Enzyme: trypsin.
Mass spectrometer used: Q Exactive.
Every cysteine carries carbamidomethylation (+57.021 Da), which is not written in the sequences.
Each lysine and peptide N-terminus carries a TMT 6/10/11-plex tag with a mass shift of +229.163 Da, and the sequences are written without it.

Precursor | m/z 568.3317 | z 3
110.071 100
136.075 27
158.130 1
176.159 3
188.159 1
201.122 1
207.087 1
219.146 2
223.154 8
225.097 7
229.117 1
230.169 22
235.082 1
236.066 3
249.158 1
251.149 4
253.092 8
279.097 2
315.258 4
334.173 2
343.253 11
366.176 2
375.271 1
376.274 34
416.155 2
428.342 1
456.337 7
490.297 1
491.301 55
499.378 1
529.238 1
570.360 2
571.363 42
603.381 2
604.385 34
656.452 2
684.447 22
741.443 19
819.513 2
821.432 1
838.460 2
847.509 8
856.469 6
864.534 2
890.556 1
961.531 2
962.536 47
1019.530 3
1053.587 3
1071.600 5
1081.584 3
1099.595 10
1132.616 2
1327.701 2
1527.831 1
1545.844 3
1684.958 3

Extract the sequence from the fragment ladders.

Precursor at m/z 568.3317 and 3+, hence neutral mass 1701.973 Da.

y series, reading in from the C-terminus, initial value water plus a proton (19.018):
y1 376.274: +357.256 = K(+229.16)
y2 491.301: +115.027 = D
y3 604.385: +113.084 = L/I
y4 741.443: +137.058 = H
y5 856.469: +115.026 = D
y6 1019.530: +163.061 = Y
y7 1132.616: +113.086 = L/I
Whole peptide (MH+) minus the last y ion: 570.36 = a stretch that the mass alone does not identify

b-ion series, N-terminus onward, starting at 1.007 (a proton):
b1 343.253: +342.246 = L/I with the terminal +229.16
b2 456.337: +113.084 = L/I
b3 571.363: +115.026 = D
b4 684.447: +113.084 = L/I
b5 847.509: +163.062 = Y
b6 962.536: +115.027 = D
b7 1099.595: +137.059 = H
b9 1327.701: +228.106 = possibly D + L/I, or E + V, or M + P
From the final b ion to the full peptide (MH+, water subtracted): 357.27 = K(+229.16)

The sequence assigned to this spectrum is LIDLYDHIDK, and its computed mass is 1701.971 Da. Telling L from I takes more than these masses.

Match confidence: 99%
Peak identities: imm H (110.071) | imm Y (136.075) | int(ID-CO) (201.122) | int(HI-CO) (223.154) | int(DH-CO) (225.097) | int(ID) (229.117) | cleaved tag (230.169) | int(HI) (251.149) | int(DH) (253.092) | int(YD) (279.097) | a1 (315.258) | b1 (343.253) | int(DHI) (366.176) | y1 (376.274) | int(YDH) (416.155) | a2 (428.342) | b2 (456.337) | y2 (491.301) | int(LYDH) (529.238) | b3 (571.363) | y3 (604.385) | a4 (656.452) | b4 (684.447) | y4 (741.443) | a5 (819.513) | y5-H2O (838.460) | b5 (847.509) | y5 (856.469) | b6 (962.536) | y6 (1019.530) | a7 (1071.600) | b7-H2O (1081.584) | b7 (1099.595) | y7 (1132.616) | b9 (1327.701)